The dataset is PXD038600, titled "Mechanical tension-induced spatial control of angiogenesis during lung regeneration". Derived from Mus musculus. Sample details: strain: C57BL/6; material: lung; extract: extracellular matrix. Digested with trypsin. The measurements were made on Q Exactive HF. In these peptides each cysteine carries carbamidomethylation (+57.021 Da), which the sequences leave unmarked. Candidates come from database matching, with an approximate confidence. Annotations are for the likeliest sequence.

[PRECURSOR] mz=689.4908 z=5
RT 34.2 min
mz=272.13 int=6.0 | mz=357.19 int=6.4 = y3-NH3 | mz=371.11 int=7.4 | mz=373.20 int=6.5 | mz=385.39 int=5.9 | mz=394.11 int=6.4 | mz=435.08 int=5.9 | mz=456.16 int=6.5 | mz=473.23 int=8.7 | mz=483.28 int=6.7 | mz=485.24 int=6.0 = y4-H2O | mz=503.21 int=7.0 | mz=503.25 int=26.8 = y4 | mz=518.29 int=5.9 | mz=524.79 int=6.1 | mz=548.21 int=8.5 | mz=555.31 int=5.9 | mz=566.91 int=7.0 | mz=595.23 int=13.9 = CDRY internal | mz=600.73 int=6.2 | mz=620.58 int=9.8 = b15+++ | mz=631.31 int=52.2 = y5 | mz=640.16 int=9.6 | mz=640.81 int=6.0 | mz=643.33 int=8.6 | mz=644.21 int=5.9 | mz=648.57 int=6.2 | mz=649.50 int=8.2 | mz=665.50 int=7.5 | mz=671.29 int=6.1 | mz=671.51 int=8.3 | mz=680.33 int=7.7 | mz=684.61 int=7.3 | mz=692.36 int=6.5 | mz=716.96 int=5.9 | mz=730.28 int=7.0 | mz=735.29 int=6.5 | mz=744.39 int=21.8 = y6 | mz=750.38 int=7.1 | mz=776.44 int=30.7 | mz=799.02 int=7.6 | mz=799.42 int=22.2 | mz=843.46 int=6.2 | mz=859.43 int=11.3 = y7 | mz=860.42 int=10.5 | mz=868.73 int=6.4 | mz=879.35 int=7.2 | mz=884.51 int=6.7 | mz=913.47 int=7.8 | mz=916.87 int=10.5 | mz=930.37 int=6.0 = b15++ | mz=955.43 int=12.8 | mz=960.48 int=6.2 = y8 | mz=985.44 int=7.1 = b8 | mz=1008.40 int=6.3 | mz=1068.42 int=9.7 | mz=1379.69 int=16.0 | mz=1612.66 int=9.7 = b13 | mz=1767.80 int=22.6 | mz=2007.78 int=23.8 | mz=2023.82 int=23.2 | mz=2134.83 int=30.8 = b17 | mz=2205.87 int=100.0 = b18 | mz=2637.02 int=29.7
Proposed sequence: GHCDRYPVCVACHSCFQAYDTDLQEQAR
Match confidence: 0.90
Formula: C142H211N45O48S4
Intensity explained: 39%
Observed mass: 3442.418 Da